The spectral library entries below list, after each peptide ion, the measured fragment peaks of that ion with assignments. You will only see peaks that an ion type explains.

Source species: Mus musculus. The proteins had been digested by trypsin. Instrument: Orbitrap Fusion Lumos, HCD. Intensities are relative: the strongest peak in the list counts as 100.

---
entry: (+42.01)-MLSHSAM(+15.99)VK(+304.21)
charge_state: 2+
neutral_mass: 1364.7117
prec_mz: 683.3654
mz: [110.071, 197.104, 207.088, 225.098, 287.143, 294.120, 305.215, 312.130, 356.164, 374.175, 451.320, 464.781, 483.239, 487.775, 493.223, 496.780, 508.297, 511.234, 531.291, 540.297, 550.389, 570.271, 580.255, 596.838, 598.266, 633.426, 651.293, 651.365, 669.303, 674.357, 697.425, 704.464, 752.341, 768.463, 791.496, 816.339, 851.408, 855.494, 915.408, 928.555, 992.552, 1015.587]
I: [88, 18, 10, 48, 31, 7, 8, 13, 8, 9, 86, 29, 20, 15, 34, 34, 15, 36, 7, 17, 49, 14, 21, 7, 43, 60, 30, 53, 20, 14, 21, 65, 21, 34, 100, 21, 7, 51, 7, 16, 8, 10]
assignment: ["imm. H", "int(SH-CO)", "int(SH-H2O)", "int(SH)", "b(2)", "int(SHS-H2O)", "whole tag", "int(SHS)", "b(3)-H2O", "b(3)", "y(1)", "y(6)-CH4SO 2+", "a(4)", "y(6)-H2O 2+", "b(4)-H2O", "y(6) 2+", "y(7)-CH4SO 2+", "b(4)", "y(7)-H2O 2+", "y(7) 2+", "y(2)", "a(5)", "b(5)-H2O", "y(8) 2+", "b(5)", "y(3)-CH4SO", "b(6)-H2O", "parent-CH4SO 2+", "b(6)", "parent-H2O 2+", "y(3)", "y(4)-CH4SO", "b(7)-CH4SO", "y(4)", "y(5)-CH4SO", "b(7)", "b(8)-CH4SO", "y(5)", "b(8)", "y(6)-CH4SO", "y(6)", "y(7)-CH4SO"]
Confidence: 99%

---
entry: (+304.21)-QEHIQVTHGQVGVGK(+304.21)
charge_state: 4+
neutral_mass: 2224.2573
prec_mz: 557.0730
mz: [101.071, 110.071, 157.097, 186.087, 195.088, 239.114, 305.215, 323.146, 350.191, 406.734, 426.569, 433.274, 445.577, 451.320, 470.763, 488.263, 508.342, 520.297, 521.288, 534.323, 540.292, 561.816, 562.317, 570.821, 607.411, 630.345, 639.351, 658.856, 664.433, 667.862, 671.381, 698.902, 699.375, 731.891, 763.501, 781.426, 809.937, 812.461, 940.519, 948.585, 1039.588, 1122.624, 1140.633]
I: [8, 32, 3, 6, 3, 3, 6, 3, 49, 12, 12, 9, 22, 17, 28, 55, 100, 16, 3, 3, 11, 22, 38, 17, 18, 6, 7, 6, 59, 32, 4, 3, 21, 16, 15, 3, 5, 8, 6, 3, 5, 3, 3]
assignment: ["imm. Q", "imm. H", "int(VG)", "int(GQ)", "int(HG)", "int(TH)", "whole tag", "int(HGQ)", "b(3) 2+", "b(4) 2+", "b(8) 3+", "b(1)", "b(9) 3+", "y(1)", "b(5) 2+", "b(10) 3+", "y(2)", "b(6) 2+", "b(11) 3+", "a(2)", "b(12) 3+", "b(7)-H2O 2+", "b(2)", "b(7) 2+", "y(3)", "b(8)-H2O 2+", "b(8) 2+", "b(9)-H2O 2+", "y(4)", "b(9) 2+", "a(3)", "y(11)-NH3 2+", "b(3)", "b(10) 2+", "y(5)", "b(11) 2+", "b(12) 2+", "b(4)", "b(5)", "y(7)", "b(6)", "b(7)-H2O", "b(7)"]
Confidence: 99%